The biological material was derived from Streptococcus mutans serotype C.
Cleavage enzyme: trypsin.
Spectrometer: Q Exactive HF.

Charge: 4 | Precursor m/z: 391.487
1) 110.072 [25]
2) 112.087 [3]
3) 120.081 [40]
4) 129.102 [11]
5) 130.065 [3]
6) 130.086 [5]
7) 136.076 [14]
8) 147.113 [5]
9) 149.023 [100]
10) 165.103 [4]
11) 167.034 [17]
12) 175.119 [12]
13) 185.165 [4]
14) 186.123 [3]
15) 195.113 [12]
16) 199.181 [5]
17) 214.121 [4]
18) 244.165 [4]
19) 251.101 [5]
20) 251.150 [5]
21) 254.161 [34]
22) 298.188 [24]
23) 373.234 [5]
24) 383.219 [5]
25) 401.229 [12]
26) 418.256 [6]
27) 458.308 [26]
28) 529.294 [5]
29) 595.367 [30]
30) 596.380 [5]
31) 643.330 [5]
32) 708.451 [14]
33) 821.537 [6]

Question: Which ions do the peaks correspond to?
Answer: 175.119 (y1) | 458.308 (y4) | 595.367 (y5) | 298.188 (y5++) | 708.451 (y6) | 821.537 (y7) | 254.161 (b2) | 401.229 (b3) | 529.294 (b4) | 643.330 (b5) | 383.219 (b3-H2O) | 373.234 (a3) | 251.150 (int IH) | 110.072 (immonium H) | 112.087 (immonium R-NH3) | 120.081 (immonium F)

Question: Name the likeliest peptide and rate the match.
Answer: RPFQNVLIHGLIR
Posterior probability: 99%
Other possibilities: -